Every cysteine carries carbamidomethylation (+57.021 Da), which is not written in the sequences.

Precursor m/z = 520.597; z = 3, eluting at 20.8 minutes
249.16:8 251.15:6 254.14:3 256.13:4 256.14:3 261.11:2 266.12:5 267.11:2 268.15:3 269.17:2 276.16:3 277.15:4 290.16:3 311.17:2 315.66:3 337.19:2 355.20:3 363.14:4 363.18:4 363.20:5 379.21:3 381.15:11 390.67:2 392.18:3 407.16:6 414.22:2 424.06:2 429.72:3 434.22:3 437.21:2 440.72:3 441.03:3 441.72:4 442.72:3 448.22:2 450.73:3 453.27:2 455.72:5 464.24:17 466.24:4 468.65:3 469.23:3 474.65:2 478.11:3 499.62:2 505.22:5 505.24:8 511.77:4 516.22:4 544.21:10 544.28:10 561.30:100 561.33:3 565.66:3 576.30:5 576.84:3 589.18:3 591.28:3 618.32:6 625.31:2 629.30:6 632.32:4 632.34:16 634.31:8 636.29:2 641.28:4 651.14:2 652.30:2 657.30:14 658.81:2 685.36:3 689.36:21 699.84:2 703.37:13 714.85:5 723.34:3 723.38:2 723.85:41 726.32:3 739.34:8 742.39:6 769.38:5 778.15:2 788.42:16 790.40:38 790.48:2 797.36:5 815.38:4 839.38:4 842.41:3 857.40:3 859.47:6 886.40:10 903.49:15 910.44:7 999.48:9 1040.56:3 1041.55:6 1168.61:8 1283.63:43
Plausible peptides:
- LYDQHLSAAPTSTR, firm
Modified residues: none | Calculated monoisotopic mass: 1558.7740 Da | Share of listed intensity explained: 57% | Backbone bonds with an ion: 11 of 13 | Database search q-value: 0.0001 | Protein match: Citrate lyase beta chain/citryl-CoA lyase subunit (CCNA_03774, A0A0H3CCF9) | Residues: 109-122 | Measured neutral mass: 1558.769 Da | Order not fixed by the main ion series: S12-R14
Fragment ions:
y(5): 561.30
y(12): 1283.63
y(13)++: 723.85
y(8): 790.40
y(4): 464.24
y(6): 632.34
y(9): 903.49
b(5): 657.30
y(7): 703.37
internal DQH: 381.15
b(9): 999.48
y(11): 1168.61
b(12)-NH3++: 634.31
a(2): 249.16
b(8)-H2O: 910.44
internal YDQ: 407.16
a(5): 629.30
y(13)-H2O++: 714.85
b(8)-H2O++: 455.72
y(3): 363.20
b(2): 277.15
y(10)-H2O++: 511.77
internal QHLS: 466.24
y(7)-H2O: 685.36
internal QHL: 379.21
b(3): 392.18
y(10): 1040.56

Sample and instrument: This sample is of Caulobacter vibrioides NA1000 origin. Periplasmic/OM extraction with Zwittergent, FASP digestion with trypsin or trypsin/Glu-C, nanoElute C18 column, timsTOF Pro PASEF, Mascot search. Peptides were produced with trypsin as the protease. MS/MS acquired on timsTOF Pro.